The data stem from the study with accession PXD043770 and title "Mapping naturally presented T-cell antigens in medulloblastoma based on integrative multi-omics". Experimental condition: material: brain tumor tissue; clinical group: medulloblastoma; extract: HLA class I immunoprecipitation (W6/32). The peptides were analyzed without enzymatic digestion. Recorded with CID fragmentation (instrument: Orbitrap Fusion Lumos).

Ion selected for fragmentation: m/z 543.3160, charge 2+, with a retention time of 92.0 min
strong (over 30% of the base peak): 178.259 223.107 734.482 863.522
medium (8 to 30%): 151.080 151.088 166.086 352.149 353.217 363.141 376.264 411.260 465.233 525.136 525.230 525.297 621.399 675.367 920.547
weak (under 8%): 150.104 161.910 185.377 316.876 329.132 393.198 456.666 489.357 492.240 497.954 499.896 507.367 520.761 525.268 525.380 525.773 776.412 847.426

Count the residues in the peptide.
A total of 10 residues.

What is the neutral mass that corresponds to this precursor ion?
It is 1084.617 Da, since (m/z − 1.00728) × 2 gives that value.

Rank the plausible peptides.
LPVTPILEGF [very strong]

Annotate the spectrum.
- 166.086: y1 +F
- 223.107: y2 +G
- 352.149: y3 +E
- 465.233: y4 +L
- 675.367: y6 +PI
- 776.412: y7 +T
- 411.260: b4
- 621.399: b6 +PI
- 734.482: b7 +L
- 863.522: b8 +E
- 920.547: b9 +G

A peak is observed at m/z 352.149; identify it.
It is y3 at m/z 352.149: the last 3 residues (EGF), charge 1+.

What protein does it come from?
26S proteasome non-ATPase regulatory subunit 2 (PSMD2, Q13200), residues 888 to 897.

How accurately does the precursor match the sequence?
Since the calculated m/z is 543.3157, the error works out to +0.6 ppm.